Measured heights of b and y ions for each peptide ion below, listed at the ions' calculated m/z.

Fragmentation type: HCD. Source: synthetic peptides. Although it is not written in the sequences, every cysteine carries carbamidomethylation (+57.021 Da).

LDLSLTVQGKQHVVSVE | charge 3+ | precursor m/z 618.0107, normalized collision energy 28
148.060; 854 "y1"
229.118; 891 "b2"
247.129; 200 "y2"
334.161; 91 "y3"
342.202; 146 "b3"
429.234; 164 "b4"
433.229; 127 "y4"
532.298; 55 "y5"
542.318; 36 "b5"
605.333; 109 "y11^2"
655.857; 291 "y12^2"
660.867; 164 "b12^2"
710.401; 146 "b13^2"
712.399; 436 "y13^2"
755.915; 836 "y14^2"
759.936; 146 "b14^2"
797.415; 55 "y7"
803.452; 455 "b15^2"
812.457; 1000 "y15^2"
852.986; 73 "b16^2"
869.970; 636 "y16^2"
925.510; 36 "y8"
982.532; 91 "y9"
1110.590; 73 "y10"

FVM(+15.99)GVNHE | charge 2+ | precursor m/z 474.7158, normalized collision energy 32
247.144; 410 "b2"
285.119; 540 "y2"
394.180; 100 "b3"
399.162; 390 "y3"
401.182; 120 "y7^2"
498.231; 80 "y4"
550.269; 80 "b5"
555.252; 800 "y5"
702.288; 1000 "y6"
801.371; 160 "b7"

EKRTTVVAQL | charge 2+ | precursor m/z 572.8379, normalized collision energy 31
132.102; 120 "y1"
260.160; 200 "y2"
331.198; 80 "y3"
358.208; 50 "b6^2"
407.743; 160 "b7^2"
414.246; 30 "b3"
430.266; 30 "y4"
443.261; 270 "b8^2"
507.291; 250 "b9^2"
616.341; 60 "b5"
715.410; 410 "b6"
814.478; 890 "b7"
885.515; 1000 "b8"
887.531; 40 "y8"
1013.574; 200 "b9"

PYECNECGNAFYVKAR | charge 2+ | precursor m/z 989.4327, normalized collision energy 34
175.119; 390 "y1"
246.156; 420 "y2"
261.123; 760 "b2"
374.251; 620 "y3"
390.166; 610 "b3"
473.319; 360 "y4"
550.197; 280 "b4"
636.383; 430 "y5"
664.240; 110 "b5"
783.451; 380 "y6"
793.282; 200 "b6"
794.853; 80 "y13^2"
854.488; 380 "y7"
859.375; 60 "y14^2"
940.906; 120 "y15^2"
968.531; 250 "y8"
1025.553; 740 "y9"
1185.583; 1000 "y10"
1195.414; 50 "b10"
1314.626; 460 "y11"
1428.669; 470 "y12"
1588.699; 490 "y13"
1717.742; 270 "y14"
1880.805; 60 "y15"

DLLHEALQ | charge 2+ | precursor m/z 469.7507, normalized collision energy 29
147.076; 810 "y1"
229.118; 70 "b2"
260.160; 110 "y2"
340.174; 30 "b6^2"
342.202; 20 "b3"
396.716; 20 "b7^2"
479.261; 100 "b4"
597.299; 20 "y5"
608.304; 230 "b5"
679.341; 1000 "b6"
710.383; 80 "y6"
792.425; 530 "b7"